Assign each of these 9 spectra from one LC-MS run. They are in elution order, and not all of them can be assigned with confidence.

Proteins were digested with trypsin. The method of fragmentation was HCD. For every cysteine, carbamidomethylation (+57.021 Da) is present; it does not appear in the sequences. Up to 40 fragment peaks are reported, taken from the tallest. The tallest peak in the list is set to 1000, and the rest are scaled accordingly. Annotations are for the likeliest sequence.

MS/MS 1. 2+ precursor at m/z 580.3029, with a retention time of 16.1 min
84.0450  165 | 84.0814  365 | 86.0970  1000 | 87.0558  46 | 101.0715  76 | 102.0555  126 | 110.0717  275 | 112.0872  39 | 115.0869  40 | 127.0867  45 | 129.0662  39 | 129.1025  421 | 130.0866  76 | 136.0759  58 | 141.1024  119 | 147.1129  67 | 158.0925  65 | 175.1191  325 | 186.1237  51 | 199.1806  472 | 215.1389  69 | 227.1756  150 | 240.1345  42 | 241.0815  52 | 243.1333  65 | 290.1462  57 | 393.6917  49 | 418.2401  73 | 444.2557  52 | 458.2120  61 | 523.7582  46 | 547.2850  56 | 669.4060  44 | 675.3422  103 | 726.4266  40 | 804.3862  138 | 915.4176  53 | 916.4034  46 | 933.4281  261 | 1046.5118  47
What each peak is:
imm(E-H2O) 84.05
imm(K-NH3) 84.08
imm(L/I) 86.10
imm(Q) 101.07
imm(E) 102.06
imm(R-NH3) 112.09
y1-NH3 158.09
y1 175.12
a2 199.18
internal-LE-CO 215.14
b2 227.18
internal-LE 243.13
y2 290.15
y6-H2O^2 393.69
y3 418.24
y7-H2O^2 458.21
y8^2 523.76
y4 547.29
y5 675.34
y6 804.39
y7-H2O 915.42
y7-NH3 916.40
y7 933.43
y8 1046.51
ID: LLEEQEKDR [almost certain]
Theoretical neutral mass: 1158.5881 Da
Residues the ladder does not order: none

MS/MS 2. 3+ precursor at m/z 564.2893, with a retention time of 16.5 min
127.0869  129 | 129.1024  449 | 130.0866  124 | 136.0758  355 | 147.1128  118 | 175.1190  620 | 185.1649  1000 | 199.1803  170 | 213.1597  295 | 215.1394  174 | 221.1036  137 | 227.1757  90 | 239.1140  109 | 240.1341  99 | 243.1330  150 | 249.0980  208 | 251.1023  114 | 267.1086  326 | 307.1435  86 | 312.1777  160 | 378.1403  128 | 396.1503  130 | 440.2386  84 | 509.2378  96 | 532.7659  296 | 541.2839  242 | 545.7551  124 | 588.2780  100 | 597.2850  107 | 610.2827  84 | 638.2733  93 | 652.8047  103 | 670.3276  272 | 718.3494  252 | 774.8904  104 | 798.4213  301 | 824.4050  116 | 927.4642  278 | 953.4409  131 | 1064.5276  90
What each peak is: nothing assigned
ID: unassigned

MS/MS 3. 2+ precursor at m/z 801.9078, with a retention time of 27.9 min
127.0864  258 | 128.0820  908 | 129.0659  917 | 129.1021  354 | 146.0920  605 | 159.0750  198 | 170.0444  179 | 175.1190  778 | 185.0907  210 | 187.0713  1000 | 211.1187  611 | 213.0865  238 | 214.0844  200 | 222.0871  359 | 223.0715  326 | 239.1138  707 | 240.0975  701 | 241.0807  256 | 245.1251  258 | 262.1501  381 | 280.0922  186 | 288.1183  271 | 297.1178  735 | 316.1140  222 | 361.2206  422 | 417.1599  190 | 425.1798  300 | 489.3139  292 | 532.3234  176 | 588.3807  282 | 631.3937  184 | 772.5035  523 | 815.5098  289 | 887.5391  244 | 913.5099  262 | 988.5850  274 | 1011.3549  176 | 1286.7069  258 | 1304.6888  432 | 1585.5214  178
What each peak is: nothing assigned
ID: no peptide assigned

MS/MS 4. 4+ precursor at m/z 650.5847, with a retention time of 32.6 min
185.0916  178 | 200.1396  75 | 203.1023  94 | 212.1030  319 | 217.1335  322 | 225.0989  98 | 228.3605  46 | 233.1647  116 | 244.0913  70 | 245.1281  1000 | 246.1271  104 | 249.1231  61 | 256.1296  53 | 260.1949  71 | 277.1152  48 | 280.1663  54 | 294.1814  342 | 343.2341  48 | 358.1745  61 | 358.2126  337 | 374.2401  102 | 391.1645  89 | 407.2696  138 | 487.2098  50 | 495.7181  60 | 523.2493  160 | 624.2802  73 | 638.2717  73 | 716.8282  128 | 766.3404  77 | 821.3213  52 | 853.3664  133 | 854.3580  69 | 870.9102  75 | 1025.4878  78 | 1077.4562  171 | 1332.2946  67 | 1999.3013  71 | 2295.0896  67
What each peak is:
y2-NH3 245.13
a3 343.23
y9-NH3^2 487.21
y9^2 495.72
y5 523.25
y12^2 624.28
y6 638.27
y14^2 716.83
y7 766.34
y8 853.37
y10 1077.46
ID: IKETASVLPNIGQGISHSQDSSSSR as its M+1 isotope [highly likely]
Theoretical neutral mass: 2597.3045 Da
Residues the ladder does not order: I1-I11, G12-Q13, G14-I15, S21-R25

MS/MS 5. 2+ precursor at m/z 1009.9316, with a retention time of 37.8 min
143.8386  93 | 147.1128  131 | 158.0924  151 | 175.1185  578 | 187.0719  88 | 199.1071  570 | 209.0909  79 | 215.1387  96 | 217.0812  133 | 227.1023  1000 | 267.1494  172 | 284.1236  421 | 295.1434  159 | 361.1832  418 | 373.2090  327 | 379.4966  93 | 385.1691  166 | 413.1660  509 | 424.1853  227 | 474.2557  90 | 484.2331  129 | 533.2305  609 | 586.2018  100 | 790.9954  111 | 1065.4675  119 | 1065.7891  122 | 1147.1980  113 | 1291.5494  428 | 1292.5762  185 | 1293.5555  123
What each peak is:
y1-NH3 158.09
y1 175.12
b2 217.08
internal-PEG 284.12
y3 361.18
internal-EPEG 413.17
y5 533.23
y11 1065.47
y13 1291.55
ID: SEPEGEVPEFGAAADGDADR [highly likely]
Theoretical neutral mass: 2017.8501 Da
Residues the ladder does not order: S1-E2, P3-V7, P8-E9, F10-D15, G16-D17, A18-D19

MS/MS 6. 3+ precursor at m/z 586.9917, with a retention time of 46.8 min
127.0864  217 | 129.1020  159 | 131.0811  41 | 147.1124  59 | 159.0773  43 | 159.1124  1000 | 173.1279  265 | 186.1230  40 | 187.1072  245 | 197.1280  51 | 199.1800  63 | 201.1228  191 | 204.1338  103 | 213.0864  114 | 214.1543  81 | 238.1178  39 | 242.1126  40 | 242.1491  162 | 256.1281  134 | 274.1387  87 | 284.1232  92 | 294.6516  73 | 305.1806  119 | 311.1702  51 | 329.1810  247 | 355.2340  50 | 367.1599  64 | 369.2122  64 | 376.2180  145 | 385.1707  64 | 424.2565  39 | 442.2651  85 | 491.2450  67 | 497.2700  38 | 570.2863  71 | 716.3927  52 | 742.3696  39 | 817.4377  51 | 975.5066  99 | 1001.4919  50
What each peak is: nothing assigned
ID: not identified

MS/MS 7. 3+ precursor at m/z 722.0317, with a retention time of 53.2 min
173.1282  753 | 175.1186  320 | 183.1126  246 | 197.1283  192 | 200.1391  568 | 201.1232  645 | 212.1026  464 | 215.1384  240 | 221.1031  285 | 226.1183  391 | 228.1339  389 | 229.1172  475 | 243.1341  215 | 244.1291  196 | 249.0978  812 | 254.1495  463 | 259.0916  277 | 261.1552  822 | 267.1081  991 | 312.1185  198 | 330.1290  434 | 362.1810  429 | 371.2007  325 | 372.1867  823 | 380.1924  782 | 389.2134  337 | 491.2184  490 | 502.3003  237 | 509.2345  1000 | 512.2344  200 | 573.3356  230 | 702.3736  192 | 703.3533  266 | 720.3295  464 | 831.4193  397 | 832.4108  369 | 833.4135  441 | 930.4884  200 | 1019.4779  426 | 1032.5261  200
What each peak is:
internal-TV-CO 173.13
internal-TV-H2O 183.11
internal-LT-H2O 197.13
internal-NL-CO 200.14
internal-TV 201.12
internal-PN 212.10
internal-LT 215.14
internal-NL 228.13
internal-VE 229.12
internal-LE 243.13
y2-NH3 244.13
b2-H2O 249.10
internal-EE 259.09
y2 261.16
b2 267.11
internal-EEA-H2O 312.12
internal-EEA 330.13
b3-H2O 362.18
y3-H2O 371.20
y3-NH3 372.19
b3 380.19
y3 389.21
y4 502.30
b4 509.23
y5 573.34
y6 702.37
b6 720.33
y7 831.42
b7 833.41
y8 930.49
b9 1019.48
ID: EHLEPNLEGLTVEEAIQNK as its M+1 isotope [less likely]

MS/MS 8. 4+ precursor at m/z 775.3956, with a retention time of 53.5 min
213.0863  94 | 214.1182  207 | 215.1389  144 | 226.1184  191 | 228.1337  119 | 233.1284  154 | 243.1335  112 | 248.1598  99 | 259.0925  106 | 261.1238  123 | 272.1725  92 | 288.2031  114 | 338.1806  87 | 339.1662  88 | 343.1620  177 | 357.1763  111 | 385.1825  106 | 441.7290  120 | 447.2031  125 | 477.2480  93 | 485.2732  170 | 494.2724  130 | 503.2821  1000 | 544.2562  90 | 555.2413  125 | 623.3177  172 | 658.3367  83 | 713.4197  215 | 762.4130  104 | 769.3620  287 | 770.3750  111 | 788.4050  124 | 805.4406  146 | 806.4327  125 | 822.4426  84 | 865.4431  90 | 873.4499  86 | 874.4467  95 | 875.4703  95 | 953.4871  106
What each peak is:
internal-PQ 226.12
y2 248.16
internal-PGTT 357.18
b7^2 385.18
b8^2 441.73
b4 447.20
b9^2 477.25
y5-H2O 485.27
y5 503.28
b5 544.26
y7 713.42
b7 769.36
y8 873.45
y8 13C 874.45
b9 953.49
ID: KGCTPPQLALAWLHHQGNDVCPIPGTTK as its M+2 isotope [highly likely]
Theoretical neutral mass: 3095.5433 Da
Residues the ladder does not order: K1-T4, P6-Q7, L10-V20, P22-I23, P24-T26, T27-K28

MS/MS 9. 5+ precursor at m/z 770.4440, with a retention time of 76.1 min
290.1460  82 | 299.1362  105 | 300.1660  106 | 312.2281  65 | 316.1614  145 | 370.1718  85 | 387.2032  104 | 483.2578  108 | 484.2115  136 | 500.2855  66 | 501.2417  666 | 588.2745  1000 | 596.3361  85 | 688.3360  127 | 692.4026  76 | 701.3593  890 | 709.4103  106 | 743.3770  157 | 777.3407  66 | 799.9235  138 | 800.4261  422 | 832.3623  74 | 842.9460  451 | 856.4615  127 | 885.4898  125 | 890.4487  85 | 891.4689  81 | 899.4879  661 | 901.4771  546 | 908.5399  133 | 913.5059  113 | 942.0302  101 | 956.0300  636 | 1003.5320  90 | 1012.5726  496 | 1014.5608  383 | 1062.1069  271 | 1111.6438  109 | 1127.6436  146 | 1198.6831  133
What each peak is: nothing assigned
ID: no reliable match